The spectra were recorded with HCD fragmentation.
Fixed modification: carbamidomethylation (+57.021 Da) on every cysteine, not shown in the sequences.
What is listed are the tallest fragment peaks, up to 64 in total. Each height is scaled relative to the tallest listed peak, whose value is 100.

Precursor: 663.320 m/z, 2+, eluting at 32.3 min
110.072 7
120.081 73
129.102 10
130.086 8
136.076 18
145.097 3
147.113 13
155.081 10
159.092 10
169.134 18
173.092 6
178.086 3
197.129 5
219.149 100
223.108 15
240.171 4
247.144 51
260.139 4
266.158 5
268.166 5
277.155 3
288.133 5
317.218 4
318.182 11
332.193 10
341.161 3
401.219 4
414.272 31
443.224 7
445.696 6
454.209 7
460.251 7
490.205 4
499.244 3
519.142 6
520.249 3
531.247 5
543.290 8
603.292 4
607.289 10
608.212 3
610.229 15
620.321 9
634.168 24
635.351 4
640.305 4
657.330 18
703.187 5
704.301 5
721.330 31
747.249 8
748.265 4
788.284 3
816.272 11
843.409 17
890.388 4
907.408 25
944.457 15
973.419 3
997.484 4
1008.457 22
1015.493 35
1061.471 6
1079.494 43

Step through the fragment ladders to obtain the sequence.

The precursor appears at m/z 663.320 with charge 2+; its neutral mass is 1324.625 Da.

y ions: C-terminus first, starting mass water plus a proton (19.018):
y1 147.113: +128.095 = K
y3 332.193: +185.080 = a gap that fits A + N, or G + Q (order open)
y4 460.251: +128.058 = Q
y5 607.289: +147.038 = M(+15.99)
y6 721.330: +114.041 = N
y7 907.408: +186.078 = W
y8 1008.457: +101.049 = T
y9 1079.494: +71.037 = A
From the final y ion to the whole peptide (MH+): 246.14 = a gap that fits F + V (order open)

b-ion ladder, read starting at the N-terminus, from a single proton (1.007):
b2 247.144: +246.137 = a gap that fits F + V (order open)
b3 318.182: +71.038 = A

Combined: [gap 246.137]ATWNM[Oxidation]Q[gap 185.080]K. These steps give only the mass of each gap.

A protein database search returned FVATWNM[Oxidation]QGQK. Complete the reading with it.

246.137: FV, 246.137 by calculation
185.080: GQ, 185.080 by calculation
Peptide mass: 1324.623 Da (calculated).

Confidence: high
Labelled peaks:
  120.081 immonium F
  129.102 y1-H2O
  130.086 y1-NH3
  145.097 int. AT-CO
  147.113 y1
  155.081 int. AT-H2O
  159.092 immonium W
  173.092 int. AT
  219.149 a2
  247.144 b2
  260.139 int. TW-CO
  288.133 int. TW
  318.182 b3
  332.193 y3
  401.219 b4-H2O
  443.224 y4-NH3
  445.696 y7-NH3 2+
  454.209 y7 2+
  460.251 y4
  531.247 y9-H2O 2+
  543.290 y5-CH4SO
  607.289 y5
  657.330 y6-CH4SO
  704.301 y6-NH3
  721.330 y6
  843.409 y7-CH4SO
  890.388 y7-NH3
  907.408 y7
  944.457 y8-CH4SO
  1008.457 y8
  1015.493 y9-CH4SO
  1079.494 y9